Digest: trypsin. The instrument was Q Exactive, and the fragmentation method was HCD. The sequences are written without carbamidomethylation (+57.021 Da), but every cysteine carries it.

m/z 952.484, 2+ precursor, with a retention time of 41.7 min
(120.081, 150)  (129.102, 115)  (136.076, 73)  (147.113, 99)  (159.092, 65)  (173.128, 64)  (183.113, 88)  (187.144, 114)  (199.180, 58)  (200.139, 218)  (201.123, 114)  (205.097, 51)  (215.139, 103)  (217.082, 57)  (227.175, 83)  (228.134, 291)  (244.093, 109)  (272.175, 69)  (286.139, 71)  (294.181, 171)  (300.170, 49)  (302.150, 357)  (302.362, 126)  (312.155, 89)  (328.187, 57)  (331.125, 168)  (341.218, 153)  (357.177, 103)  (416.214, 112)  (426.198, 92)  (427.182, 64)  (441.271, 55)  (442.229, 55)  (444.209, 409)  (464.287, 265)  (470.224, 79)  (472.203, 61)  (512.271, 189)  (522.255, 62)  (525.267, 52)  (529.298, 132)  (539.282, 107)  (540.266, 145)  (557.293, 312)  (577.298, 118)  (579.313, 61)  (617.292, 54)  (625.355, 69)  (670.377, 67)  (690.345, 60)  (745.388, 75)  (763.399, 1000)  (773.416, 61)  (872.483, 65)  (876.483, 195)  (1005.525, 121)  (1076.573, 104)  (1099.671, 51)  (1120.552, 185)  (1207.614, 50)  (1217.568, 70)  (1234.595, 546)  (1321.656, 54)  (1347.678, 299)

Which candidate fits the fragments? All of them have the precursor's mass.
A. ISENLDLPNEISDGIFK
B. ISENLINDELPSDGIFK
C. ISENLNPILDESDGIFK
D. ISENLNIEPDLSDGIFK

Best fit: B
Matched ions (b and y): 8 for A, 14 for B, 8 for C and 9 for D.

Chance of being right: 99%
Peak assignments: 120.08 -> imm(F), 129.10 -> y1-H2O, 147.11 -> y1, 173.13 -> a2, 183.11 -> b2-H2O, 199.18 -> int. LI-CO, 200.14 -> int. NL-CO, 201.12 -> b2, 217.08 -> int. SE, 227.18 -> int. LI, 228.13 -> int. NL, 244.09 -> int. EN, 286.14 -> int. DGI, 294.18 -> y2, 312.16 -> b3-H2O, 331.13 -> int. SEN, 341.22 -> int. NLI, 357.18 -> int. ENL, 416.21 -> a4, 426.20 -> b4-H2O, 427.18 -> b4-NH3, 444.21 -> b4, 464.29 -> y4, 470.22 -> int. PSDGI, 472.20 -> int. INDE, 529.30 -> a5, 539.28 -> b5-H2O, 540.27 -> b5-NH3, 557.29 -> b5, 579.31 -> y5, 617.29 -> int. PSDGIF, 670.38 -> b6, 745.39 -> y7-H2O, 763.40 -> y7, 876.48 -> y8, 1005.53 -> y9, 1120.55 -> y10, 1217.57 -> y11-NH3, 1234.60 -> y11, 1347.68 -> y12